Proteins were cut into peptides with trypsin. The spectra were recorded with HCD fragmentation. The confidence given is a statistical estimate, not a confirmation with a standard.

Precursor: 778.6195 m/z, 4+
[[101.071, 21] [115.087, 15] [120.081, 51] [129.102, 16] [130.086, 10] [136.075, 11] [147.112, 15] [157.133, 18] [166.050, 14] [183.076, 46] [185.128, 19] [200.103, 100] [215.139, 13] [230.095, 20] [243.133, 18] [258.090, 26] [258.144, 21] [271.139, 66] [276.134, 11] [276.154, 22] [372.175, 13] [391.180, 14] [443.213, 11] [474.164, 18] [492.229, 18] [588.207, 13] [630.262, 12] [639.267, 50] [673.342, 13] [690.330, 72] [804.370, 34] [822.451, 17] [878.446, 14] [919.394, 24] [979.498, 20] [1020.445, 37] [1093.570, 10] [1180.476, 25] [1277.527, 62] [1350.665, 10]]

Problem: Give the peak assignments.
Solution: y1 147.112 | y2 276.154 | y3 391.180 | y4 492.229 | y6 690.330 | y7 804.370 | y8 919.394 | y9 1020.445 | y10 1180.476 | y11 1277.527 | y11²⁺ 639.267 | b2 200.103 | b3 271.139 | b12²⁺ 673.342 | y1-H2O 129.102 | y1-NH3 130.086 | y2-H2O 258.144 | y11-H2O²⁺ 630.262 | b2-NH3 183.076 | AL-CO internal 157.133 | AL internal 185.128 | LT internal 215.139 | PC(+57.02)-CO internal 230.095 | LE internal 243.133 | PC(+57.02) internal 258.090 | FQ internal 276.134 | LEE internal 372.175 | ALEE internal 443.213 | PC(+57.02)TD internal 474.164 | PC(+57.02)TDN internal 588.207 | imm Q 101.071 | imm F 120.081

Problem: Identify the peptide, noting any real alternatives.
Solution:
1. AQALEELTGFRELFQTPC(+57.02)TDNPTTDEK	near certain

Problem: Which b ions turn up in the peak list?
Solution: b2, b3 and b12.

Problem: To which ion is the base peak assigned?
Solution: m/z 200.103 corresponds to b2, i.e. the first 2 residues (AQ), charge 1+.

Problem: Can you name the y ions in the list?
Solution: y1, y2, y3, y4, y6, y7, y8, y9, y10 and y11.

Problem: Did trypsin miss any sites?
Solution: 1, located after R11.